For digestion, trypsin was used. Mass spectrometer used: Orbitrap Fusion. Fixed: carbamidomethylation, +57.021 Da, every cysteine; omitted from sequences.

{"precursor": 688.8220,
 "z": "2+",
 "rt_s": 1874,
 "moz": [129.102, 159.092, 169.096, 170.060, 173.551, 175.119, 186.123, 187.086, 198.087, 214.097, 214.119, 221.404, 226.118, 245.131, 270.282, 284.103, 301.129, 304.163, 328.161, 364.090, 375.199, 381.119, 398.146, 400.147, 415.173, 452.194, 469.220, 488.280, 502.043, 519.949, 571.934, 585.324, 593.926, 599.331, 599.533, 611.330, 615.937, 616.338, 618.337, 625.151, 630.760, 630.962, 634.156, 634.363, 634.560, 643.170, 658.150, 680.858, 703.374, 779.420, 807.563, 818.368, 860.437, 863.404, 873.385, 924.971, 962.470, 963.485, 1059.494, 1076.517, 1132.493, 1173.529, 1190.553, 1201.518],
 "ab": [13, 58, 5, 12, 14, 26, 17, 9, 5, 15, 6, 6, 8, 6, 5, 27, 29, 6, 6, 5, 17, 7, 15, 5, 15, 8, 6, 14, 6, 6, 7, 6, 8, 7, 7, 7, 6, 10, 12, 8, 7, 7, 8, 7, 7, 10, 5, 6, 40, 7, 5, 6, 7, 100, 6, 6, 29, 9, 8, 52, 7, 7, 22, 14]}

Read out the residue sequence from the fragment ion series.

Converting the precursor at m/z 688.8220 (2+) to neutral mass gives 1375.629 Da.

y-ion ladder, read starting at the C-terminus, from H2O plus a proton (19.018):
y1 175.119: +156.101 = R
y2 304.163: +129.044 = E
y3 375.199: +71.036 = A
y4 488.280: +113.081 = L/I
y5 616.338: +128.058 = Q
y6 703.374: +87.036 = S
y7 863.404: +160.030 = C(+57.02)
y8 962.470: +99.066 = V
y9 1076.517: +114.047 = N
y10 1190.553: +114.036 = N
The whole peptide (MH+) lies 186.08 above the last y ion, matching W

Reading the b ions from the N-terminus, with a proton (1.007) as the start:
b2 301.129: +300.122 = a gap that could be H + Y, or N + W
b3 415.173: +114.044 = N

The assignment is WNNVCSQLAER, and calculation gives its mass as 1375.630 Da. The ladders do not distinguish L from I.

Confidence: near certain
Ions assigned: 863.404 [y7] | 159.092 [immonium W] | 1076.517 [y9] | 703.374 [y6] | 962.470 [y8] | 301.129 [b2] | 284.103 [b2-NH3] | 175.119 [y1] | 1190.553 [y10] | 375.199 [y3] | 186.123 [int. NV-CO] | 415.173 [b3] | 398.146 [b3-NH3] | 488.280 [y4] | 616.338 [y5] | 1059.494 [y9-NH3] | 1173.529 [y10-NH3] | 328.161 [int. NNV] | 214.119 [int. NV] | 304.163 [y2]